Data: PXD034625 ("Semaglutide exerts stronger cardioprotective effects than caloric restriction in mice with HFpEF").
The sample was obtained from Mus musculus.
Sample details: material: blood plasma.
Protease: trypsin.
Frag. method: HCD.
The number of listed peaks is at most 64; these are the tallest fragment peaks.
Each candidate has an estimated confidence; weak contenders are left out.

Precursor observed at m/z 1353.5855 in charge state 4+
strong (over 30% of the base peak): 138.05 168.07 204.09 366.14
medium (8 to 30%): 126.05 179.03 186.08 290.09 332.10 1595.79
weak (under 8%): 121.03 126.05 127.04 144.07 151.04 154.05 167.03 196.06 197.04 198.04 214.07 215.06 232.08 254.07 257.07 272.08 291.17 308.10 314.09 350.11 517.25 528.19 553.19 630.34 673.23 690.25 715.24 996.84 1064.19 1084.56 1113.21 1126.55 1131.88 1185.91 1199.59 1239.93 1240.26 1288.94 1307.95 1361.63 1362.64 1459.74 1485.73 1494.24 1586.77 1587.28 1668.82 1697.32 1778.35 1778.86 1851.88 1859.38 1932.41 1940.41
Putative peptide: ELHHLQEQN[Glycan:HexNAc5Hex4Fuc1NeuGc2]VSNVFLDKEEFFIGSK - strong, 90%
Chemical formula: C227H352N42O109; Calculated monoisotopic mass: 5410.3292 Da; Precursor error: -3.0 ppm; Explained intensity: 78%; Cleavages seen: 6 of 24; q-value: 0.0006; Protein match: Ceruloplasmin (Cp, Q61147); Location: 749-773; Measured neutral mass: 5410.313 Da; Order taken from the database: E1-H4, Q6-V13, F14-L15, K17-I22, G23-K25
Peaks accounted for: 204.09 (oxonium HexNAc), 138.05 (oxonium HexNAc fragment), 366.14 (oxonium HexHexNAc), 168.07 (oxonium HexNAc-2H2O), 290.09 (oxonium NeuGc-H2O), 186.08 (oxonium HexNAc-H2O), 1595.79 (Y1++), 1064.19 (Y1+++), 308.10 (oxonium NeuGc), 144.07 (oxonium HexNAc fragment), 1240.26 (Y4+++ iso1), 1778.86 (Y3++ iso1), 1859.38 (Y4++), 528.19 (oxonium Hex2HexNAc), 1185.91 (Y3+++), 1131.88 (Y2+++), 1494.24 (Y0++), 1668.82 (Y1+Fuc++), 1084.56 (y(9)+), 1697.32 (Y2++), 1778.35 (Y3++), 291.17 (y(3)+), 1940.41 (Y5++), 1239.93 (Y4+++), 1459.74 (y(12)+), 517.25 (b(4)+), 630.34 (b(5)+), 1199.59 (y(10)+)